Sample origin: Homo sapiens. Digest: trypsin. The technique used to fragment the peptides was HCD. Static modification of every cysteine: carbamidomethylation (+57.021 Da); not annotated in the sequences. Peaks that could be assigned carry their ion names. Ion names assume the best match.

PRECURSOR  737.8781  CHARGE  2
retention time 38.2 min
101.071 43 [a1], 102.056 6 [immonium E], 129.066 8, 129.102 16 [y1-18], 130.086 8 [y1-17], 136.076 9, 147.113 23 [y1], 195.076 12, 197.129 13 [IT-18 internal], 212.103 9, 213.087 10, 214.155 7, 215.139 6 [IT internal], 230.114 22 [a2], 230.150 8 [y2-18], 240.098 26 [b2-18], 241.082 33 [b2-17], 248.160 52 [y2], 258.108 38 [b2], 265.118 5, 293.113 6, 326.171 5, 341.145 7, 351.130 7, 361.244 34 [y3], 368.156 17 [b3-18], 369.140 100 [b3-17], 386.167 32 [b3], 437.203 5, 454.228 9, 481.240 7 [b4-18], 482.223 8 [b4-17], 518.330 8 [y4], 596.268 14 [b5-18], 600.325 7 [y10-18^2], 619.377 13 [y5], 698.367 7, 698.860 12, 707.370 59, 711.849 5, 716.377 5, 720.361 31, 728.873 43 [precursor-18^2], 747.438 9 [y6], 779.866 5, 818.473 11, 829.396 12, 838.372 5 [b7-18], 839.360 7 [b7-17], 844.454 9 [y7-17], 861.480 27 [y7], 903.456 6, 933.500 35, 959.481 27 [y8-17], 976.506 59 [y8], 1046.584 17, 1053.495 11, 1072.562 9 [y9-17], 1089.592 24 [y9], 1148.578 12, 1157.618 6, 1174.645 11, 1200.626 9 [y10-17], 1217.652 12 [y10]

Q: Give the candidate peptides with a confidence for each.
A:
- QEQIDNQTR[+0.9840]ITK: very strong, 98%

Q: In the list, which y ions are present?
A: y1, y2, y3, y4, y5, y6, y7, y8, y9 and y10.